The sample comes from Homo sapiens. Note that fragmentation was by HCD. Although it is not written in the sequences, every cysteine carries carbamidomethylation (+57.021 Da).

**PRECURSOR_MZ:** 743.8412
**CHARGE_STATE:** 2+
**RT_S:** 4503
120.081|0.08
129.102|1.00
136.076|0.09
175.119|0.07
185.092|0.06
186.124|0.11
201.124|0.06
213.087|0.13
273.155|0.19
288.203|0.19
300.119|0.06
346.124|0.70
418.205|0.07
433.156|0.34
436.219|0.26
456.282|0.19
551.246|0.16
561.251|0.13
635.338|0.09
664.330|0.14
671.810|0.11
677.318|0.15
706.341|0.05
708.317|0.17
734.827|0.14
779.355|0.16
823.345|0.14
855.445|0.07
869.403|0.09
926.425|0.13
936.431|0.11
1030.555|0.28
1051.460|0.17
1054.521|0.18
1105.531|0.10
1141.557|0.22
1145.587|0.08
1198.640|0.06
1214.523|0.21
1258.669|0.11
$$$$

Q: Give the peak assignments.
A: y3+ = 346.124; y4+ = 433.156; y5+ = 561.251; y6+ = 708.317; y7+ = 823.345; y8+ = 936.431; y9+ = 1051.460; y10+ = 1214.523; y11++ = 671.810; b3+ = 273.155; b4+ = 436.219; b5+ = 551.246; b6+ = 664.330; b7+ = 779.355; b8+ = 926.425; b9+ = 1054.521; b10+ = 1141.557; b12++ = 677.318; b4-H2O+ = 418.205; p-H2O++ = 734.827; SP internal = 185.092; GK internal = 186.124; PD internal = 213.087; SPD internal = 300.119; F immonium = 120.081; Y immonium = 136.076

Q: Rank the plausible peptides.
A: SGKYDLDFKSPDD
Conf.: 0.99

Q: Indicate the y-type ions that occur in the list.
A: y3, y4, y5, y6, y7, y8, y9, y10 and y11.

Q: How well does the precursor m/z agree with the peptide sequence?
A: +3.7 ppm, based on a calculated m/z of 743.8385.

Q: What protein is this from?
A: Alpha-enolase (ENO1, P06733), residues 254 to 266.